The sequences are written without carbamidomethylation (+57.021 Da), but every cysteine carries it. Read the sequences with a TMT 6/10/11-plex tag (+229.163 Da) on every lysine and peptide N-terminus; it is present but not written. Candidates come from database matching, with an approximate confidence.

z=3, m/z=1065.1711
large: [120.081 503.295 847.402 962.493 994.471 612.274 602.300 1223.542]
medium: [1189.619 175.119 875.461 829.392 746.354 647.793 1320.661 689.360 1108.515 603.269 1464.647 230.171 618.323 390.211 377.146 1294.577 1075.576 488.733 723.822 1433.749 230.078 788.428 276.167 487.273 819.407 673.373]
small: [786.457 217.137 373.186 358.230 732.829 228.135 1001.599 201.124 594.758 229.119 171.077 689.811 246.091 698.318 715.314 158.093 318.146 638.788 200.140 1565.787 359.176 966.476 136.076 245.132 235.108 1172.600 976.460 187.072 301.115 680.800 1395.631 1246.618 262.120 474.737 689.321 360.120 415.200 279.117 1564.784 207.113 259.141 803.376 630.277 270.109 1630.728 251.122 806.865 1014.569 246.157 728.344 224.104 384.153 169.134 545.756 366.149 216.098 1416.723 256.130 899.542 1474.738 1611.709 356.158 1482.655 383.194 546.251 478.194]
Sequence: QEDSGTFNDATSFMLMNLSSVADLNTR (confidence 99%)
Elemental formula: C131[13C]4H214N35[15N]O49S2
Calculated monoisotopic mass: 3192.4906 Da
Precursor mass error: +0.3 ppm
Cleavages seen: 25 of 26
Order not shown by the fragments: S4-G5
Ions assigned: y(1) (175.119); y(2) (276.167); y(3) (390.211); y(4) (503.295); y(5) (618.323); y(6) (689.360); y(7) (788.428); y(8) (875.461); y(9) (962.493); y(10) (1075.576); y(11) (1189.619); y(12) (1320.661); y(13) (1433.749); y(14) (1564.784); b(1) (358.230); b(2) (487.273); b(3) (602.300); b(5) (746.354); b(6) (847.402); b(7) (994.471); b(8) (1108.515); b(9) (1223.542); b(10) (1294.577); b(11) (1395.631); b(12) (1482.655); y(1)-NH3 (158.093); y(2)-NH3 (259.141); y(3)-NH3 (373.186); y(11)-NH3 (1172.600); y(13)-NH3 (1416.723); b(5)-H2O (728.344); b(6)-H2O (829.392); b(7)-H2O (976.460); b(12)-H2O (1464.647); b(13)-H2O (1611.709); a(6) (819.407); a(7) (966.476); internal-DA (187.072); internal-NL-CO (200.140); internal-LS (201.124); internal-SF-CO (207.113); internal-NT (216.098); internal-ML-CO (217.137); internal-NL (228.135); internal-DL (229.119); internal-ND (230.078); internal-SF (235.108); internal-ML (245.132); internal-MN (246.091); internal-FM-CO (251.122); internal-FN (262.120); internal-FM (279.117); internal-NDA (301.115); internal-LMN (359.176); internal-SFM (366.149); internal-FND (377.146); internal-TFND (478.194); F immonium (120.081); intact tag (230.171); y(14) iso1 (1565.787)

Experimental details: Sample: Drosophila melanogaster. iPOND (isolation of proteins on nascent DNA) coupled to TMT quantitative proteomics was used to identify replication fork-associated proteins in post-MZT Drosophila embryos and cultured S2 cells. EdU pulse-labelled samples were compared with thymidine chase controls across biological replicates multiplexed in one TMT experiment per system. Experimental condition: extract: iPOND streptavidin pull-down of EdU-labelled nascent chromatin; multiplexed conditions: EdU pulse and thymidine chase replicates. Protease: trypsin. Fragmentation method: HCD.